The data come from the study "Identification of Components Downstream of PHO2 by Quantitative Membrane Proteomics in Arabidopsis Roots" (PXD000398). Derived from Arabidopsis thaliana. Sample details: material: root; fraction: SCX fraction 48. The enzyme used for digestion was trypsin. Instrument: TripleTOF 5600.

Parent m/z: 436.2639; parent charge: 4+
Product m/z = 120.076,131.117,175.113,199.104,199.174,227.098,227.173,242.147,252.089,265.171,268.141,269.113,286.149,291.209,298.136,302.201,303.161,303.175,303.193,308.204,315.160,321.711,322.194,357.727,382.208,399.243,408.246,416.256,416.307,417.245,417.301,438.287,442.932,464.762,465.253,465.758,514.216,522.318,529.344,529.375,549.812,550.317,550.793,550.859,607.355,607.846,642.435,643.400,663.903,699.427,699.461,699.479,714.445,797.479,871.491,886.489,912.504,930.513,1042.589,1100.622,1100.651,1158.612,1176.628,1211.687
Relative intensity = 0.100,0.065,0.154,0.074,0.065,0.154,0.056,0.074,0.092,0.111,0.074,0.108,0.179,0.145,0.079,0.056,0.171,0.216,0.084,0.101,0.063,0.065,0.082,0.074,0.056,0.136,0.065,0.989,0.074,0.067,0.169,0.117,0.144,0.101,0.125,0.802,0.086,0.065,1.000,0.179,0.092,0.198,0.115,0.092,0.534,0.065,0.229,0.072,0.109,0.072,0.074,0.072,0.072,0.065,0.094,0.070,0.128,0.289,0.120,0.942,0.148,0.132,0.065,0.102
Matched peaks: {"y2": 303.175, "y3": 416.256, "y4": 529.344, "y4^2+": 265.171, "y5": 642.435, "y6": 699.461, "y10^2+": 550.317, "b1": 417.301, "b3": 643.400, "b4": 714.445, "b4^2+": 357.727, "b5^2+": 408.246, "b6": 930.513, "b6^2+": 465.758, "b8": 1100.622, "b9^2+": 607.355, "b10^2+": 663.903, "y2-17": 286.149, "y11-17": 1211.687, "b5-18": 797.479, "b5-18^2+": 399.243, "b6-18": 912.504, "internal LL": 227.173, "internal PEATD": 514.216}
Potential peptides:
1) [+144.1021]-K[+144.1021]PEATDIGLLLQR	very strong
Modified residues: an iTRAQ 4-plex tag on the N-terminus and an iTRAQ 4-plex tag on K1 | Molecular formula: C72[13C]6H136N20[15N]2O22 | Share of listed intensity explained: 63% | Bonds covered: 10 of 12 | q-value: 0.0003 | Order not shown by the fragments: P2-E3, Q12-R13